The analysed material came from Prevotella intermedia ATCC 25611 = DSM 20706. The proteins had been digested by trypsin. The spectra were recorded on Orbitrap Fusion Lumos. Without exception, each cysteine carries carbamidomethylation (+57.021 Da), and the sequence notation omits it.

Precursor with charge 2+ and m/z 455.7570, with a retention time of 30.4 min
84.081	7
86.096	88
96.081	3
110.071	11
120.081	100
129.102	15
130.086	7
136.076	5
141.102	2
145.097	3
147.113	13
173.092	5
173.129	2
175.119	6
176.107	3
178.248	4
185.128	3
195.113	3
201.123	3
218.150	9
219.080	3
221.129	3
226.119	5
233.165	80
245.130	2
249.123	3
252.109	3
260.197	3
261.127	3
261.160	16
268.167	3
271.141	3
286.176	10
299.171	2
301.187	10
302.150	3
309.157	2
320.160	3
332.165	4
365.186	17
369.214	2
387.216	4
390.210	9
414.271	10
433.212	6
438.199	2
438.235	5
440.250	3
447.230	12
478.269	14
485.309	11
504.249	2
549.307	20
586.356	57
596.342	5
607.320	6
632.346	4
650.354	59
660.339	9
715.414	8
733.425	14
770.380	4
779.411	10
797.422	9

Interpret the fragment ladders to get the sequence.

Precursor (2+) at m/z 455.7570: neutral mass 909.499 Da.

The y series is read from the C-terminus and starts from water plus a proton (19.018):
y1 147.113: +128.095 = K
y2 218.150: +71.037 = A
y3 365.186: +147.036 = M(+15.99)
y4 478.269: +113.083 = L/I
y5 549.307: +71.038 = A
y6 650.354: +101.047 = T
y7 797.422: +147.068 = F
What remains between the final y ion and the whole peptide (MH+)? 113.08 = L/I

matched_peptide = LFTALM(+15.99)AK; calculated_mass = 909.499 Da. Caveat: nothing in these steps tells L from I.

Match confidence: 99%
Annotation:
147.113: y1+
218.150: y2+
365.186: y3+
478.269: y4+
549.307: y5+
650.354: y6+
797.422: y7+
261.160: b2+
129.102: y1-H2O+
130.086: y1-NH3+
201.123: y2-NH3+
301.187: y3-CH4SO+
414.271: y4-CH4SO+
485.309: y5-CH4SO+
586.356: y6-CH4SO+
632.346: y6-H2O+
733.425: y7-CH4SO+
779.411: y7-H2O+
390.210: y7-H2O++
233.165: a2+
145.097: int. TA-CO
173.092: int. TA
185.128: int. AL
219.080: int. M(+15.99)A
221.129: int. FT-CO
249.123: int. FT
261.127: int. LM(+15.99)
268.167: int. TAL-H2O
286.176: int. TAL
302.150: int. FTA-H2O
320.160: int. FTA
332.165: int. ALM(+15.99)
433.212: int. TALM(+15.99)
84.081: Imm-K-NH3
86.096: Imm-L/I
120.081: Imm-F